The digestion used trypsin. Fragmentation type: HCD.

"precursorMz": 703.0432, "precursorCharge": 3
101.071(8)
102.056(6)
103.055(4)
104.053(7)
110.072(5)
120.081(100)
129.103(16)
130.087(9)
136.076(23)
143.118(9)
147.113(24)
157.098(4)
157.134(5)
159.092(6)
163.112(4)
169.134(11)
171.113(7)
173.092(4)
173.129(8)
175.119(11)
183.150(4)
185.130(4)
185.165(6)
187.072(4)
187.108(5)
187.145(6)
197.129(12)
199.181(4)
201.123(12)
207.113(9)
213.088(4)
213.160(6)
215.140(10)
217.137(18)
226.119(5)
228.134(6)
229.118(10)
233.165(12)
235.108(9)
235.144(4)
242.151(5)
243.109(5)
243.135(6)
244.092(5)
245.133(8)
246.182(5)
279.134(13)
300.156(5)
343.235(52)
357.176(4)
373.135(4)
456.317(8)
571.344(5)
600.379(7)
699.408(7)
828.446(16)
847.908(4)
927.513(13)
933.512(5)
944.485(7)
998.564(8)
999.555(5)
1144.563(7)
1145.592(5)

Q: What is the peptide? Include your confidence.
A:
* LTNQTLGFSFAVEQDIPVK, almost certain

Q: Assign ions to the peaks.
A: 147.113 = y1; 246.182 = y2; 343.235 = y3; 456.317 = y4; 571.344 = y5; 699.408 = y6; 828.446 = y7; 927.513 = y8; 998.564 = y9; 215.140 = b2; 129.103 = y1-H2O; 130.087 = y1-NH3; 197.129 = b2-H2O; 944.485 = b9-H2O; 187.145 = a2; 143.118 = internal LG-CO; 171.113 = internal LG; 201.123 = internal VE-CO; 207.113 = internal FS-CO; 229.118 = internal VE; 235.108 = internal FS; 243.109 = internal NQ; 244.092 = internal QD; 300.156 = internal AVE; 357.176 = internal VEQ; 373.135 = internal EQD; 101.071 = immonium Q; 102.056 = immonium E; 120.081 = immonium F

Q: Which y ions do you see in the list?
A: y1, y2, y3, y4, y5, y6, y7, y8 and y9.